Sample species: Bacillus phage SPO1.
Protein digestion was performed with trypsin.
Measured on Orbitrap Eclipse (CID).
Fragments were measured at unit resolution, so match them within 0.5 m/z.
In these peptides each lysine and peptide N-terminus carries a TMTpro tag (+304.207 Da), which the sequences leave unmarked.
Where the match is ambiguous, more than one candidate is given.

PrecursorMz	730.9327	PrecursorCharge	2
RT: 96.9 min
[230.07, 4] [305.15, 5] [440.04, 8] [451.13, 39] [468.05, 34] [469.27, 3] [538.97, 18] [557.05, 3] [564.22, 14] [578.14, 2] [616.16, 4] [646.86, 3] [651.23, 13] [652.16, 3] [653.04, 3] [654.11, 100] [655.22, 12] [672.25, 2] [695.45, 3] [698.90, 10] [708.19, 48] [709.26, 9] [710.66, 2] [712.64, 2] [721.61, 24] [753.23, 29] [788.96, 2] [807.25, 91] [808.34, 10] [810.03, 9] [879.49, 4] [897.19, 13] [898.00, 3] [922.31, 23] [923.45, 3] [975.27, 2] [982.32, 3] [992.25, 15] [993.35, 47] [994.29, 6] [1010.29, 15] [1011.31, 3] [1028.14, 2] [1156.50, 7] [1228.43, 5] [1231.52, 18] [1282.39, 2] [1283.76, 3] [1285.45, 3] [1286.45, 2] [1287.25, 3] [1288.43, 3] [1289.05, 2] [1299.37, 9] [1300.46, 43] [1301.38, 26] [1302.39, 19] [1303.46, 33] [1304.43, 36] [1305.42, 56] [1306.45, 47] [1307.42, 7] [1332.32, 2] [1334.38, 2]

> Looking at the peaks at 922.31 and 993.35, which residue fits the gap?
The gap comes to 71.04. The residue that fits is alanine (A), residue mass 71.04.

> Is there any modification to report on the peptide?
No modification to report.

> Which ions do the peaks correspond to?
440.04	a(1)
451.13	y(1)
468.05	b(1)
538.97	b(2)
564.22	y(2)
651.23	y(3)
652.16	y(3) isotope
654.11	b(3)
655.22	b(3) isotope
708.19	y(4)
709.26	y(4) isotope
721.61	precursor-H2O++
753.23	b(4)
807.25	y(5)
808.34	y(5) isotope
897.19	b(6)
898.00	b(6) isotope
922.31	y(6)
923.45	y(6) isotope
975.27	y(7)-H2O
982.32	a(7)
992.25	b(7)-H2O
993.35	y(7)
994.29	y(7) isotope
1010.29	b(7)
1011.31	b(7) isotope

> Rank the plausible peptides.
YADVGSLK, 99%

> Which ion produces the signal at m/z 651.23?
The identity of the m/z 651.23 peak is y(3): the last 3 residues (SLK), charge 1+.